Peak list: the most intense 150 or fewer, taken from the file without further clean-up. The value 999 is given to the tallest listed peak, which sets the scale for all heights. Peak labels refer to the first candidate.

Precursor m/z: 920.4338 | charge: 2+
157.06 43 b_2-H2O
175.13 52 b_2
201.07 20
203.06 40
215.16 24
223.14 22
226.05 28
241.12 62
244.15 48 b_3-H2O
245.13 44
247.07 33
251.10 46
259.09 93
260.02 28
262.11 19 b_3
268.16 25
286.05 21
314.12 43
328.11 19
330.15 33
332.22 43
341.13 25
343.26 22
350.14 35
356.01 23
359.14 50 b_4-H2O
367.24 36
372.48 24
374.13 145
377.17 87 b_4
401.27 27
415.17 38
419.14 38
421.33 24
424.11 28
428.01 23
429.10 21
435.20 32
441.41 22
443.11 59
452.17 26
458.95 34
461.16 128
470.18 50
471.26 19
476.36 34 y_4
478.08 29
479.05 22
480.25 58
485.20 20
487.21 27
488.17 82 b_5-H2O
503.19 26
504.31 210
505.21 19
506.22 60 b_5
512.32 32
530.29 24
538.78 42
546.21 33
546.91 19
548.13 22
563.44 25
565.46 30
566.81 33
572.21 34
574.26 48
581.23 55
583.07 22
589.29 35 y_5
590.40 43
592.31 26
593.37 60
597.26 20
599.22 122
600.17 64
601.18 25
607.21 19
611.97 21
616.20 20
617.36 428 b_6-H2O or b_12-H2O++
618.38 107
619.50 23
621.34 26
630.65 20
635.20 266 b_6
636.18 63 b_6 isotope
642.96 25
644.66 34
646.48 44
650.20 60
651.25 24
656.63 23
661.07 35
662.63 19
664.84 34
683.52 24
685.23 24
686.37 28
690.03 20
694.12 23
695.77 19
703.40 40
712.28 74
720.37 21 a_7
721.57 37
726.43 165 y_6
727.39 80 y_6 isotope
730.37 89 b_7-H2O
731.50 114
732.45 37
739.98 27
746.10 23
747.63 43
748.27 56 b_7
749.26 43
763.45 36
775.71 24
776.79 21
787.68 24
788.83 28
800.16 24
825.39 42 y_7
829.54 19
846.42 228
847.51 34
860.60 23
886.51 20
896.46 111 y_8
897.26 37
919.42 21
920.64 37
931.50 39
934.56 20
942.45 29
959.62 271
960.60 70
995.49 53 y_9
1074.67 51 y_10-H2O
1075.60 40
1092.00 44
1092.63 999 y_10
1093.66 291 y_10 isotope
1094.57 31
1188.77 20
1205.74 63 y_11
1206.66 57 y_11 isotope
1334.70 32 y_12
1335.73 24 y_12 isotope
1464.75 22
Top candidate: SSSDEEIPVAVHINDID
Certainty: 0.99
Mods: none | Chemical formula: C77H122N20O32 | Theoretical neutral mass: 1838.8534 Da | Bond coverage: 12 of 16 | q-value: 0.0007 | Protein: Peptidase S8 and S53 subtilisin kexin sedolisin (Ccel_3196, B8I0G0) | Taxon: Ruminiclostridium cellulolyticum | Neutral mass: 1838.853 Da | Termini: one end was not made by the enzyme | Residues whose order the peaks leave open: N14-D17

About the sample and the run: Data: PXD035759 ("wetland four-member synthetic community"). The digest was prepared with trypsin. Mass spectrometer: LTQ Orbitrap Elite. Fragmentation method: HCD. Low-resolution MS/MS; allow 0.5 m/z on fragment masses.